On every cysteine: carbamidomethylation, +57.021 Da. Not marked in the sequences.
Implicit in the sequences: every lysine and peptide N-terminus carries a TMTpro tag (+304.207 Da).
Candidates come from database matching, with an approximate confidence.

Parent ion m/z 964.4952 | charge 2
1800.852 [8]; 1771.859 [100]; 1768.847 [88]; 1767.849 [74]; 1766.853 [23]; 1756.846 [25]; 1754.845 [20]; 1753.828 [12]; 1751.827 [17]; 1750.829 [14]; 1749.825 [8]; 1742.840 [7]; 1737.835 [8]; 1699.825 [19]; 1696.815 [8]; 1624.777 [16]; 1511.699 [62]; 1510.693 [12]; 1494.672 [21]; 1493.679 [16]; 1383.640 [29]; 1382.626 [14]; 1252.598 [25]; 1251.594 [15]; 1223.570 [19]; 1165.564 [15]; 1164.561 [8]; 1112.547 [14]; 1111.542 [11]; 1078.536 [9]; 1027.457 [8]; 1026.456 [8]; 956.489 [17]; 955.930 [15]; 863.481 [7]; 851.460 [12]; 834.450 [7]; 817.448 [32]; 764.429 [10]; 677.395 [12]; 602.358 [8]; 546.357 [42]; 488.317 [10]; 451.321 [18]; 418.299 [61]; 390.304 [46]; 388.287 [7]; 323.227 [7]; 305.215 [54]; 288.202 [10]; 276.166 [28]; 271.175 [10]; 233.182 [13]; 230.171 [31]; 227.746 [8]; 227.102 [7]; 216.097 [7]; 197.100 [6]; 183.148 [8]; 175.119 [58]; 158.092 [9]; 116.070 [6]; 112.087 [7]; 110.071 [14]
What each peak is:
m/z 418.299: b1+
m/z 175.119: y1+
m/z 305.215: cleaved tag
m/z 390.304: a1+
m/z 546.357: b2+
m/z 817.448: y7+
m/z 1494.672: y13-NH3+ iso1
m/z 1493.679: y13-NH3+
m/z 1251.594: y11+
m/z 1112.547: b7+ iso1
m/z 1382.626: y12+
m/z 677.395: b3+
m/z 1510.693: y13+
m/z 851.460: b5+
m/z 1111.542: b7+
m/z 764.429: b4+
m/z 488.317: y4+
m/z 271.175: y2-NH3+
m/z 288.202: y2+
m/z 158.092: y1-NH3+
m/z 1164.561: y10+
m/z 602.358: y5+
m/z 112.087: R-NH3 immonium
Rank 1: IQMSSMESQNSLLR
Confidence: 99%
Elemental formula: C73[13C]7H139N21[15N]2O27S2
Matched intensity: 37%
Bond coverage: 10 of 13
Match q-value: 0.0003
Measured neutral mass: 1926.976 Da

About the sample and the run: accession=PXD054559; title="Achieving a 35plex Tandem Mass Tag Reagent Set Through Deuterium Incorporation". Organism(s): Homo sapiens. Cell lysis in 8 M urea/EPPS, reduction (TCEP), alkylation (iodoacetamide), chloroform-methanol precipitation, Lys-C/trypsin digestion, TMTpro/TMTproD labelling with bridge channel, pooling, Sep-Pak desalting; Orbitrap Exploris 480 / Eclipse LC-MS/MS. The proteins were cleaved with trypsin. Note that fragmentation was by HCD.